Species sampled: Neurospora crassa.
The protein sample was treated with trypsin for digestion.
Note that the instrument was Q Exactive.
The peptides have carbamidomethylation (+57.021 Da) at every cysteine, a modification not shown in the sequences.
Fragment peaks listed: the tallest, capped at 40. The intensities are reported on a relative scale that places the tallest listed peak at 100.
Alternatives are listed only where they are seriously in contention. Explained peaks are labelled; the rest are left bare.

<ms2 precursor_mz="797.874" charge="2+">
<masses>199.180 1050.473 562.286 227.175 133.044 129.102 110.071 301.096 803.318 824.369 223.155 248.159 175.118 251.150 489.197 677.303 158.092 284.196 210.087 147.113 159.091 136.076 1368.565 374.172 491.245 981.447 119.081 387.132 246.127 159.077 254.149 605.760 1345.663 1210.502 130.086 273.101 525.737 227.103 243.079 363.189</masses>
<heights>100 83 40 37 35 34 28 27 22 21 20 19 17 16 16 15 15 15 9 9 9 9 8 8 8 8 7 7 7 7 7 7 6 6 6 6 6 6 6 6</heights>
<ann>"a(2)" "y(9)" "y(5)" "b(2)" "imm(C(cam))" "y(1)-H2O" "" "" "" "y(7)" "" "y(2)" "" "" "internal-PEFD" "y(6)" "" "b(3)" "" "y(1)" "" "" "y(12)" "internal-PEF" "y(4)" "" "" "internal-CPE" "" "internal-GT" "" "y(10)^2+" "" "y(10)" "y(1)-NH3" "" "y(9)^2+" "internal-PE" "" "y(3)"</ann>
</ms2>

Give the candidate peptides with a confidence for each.
1. LIGTCPEFDAQDTK, 99%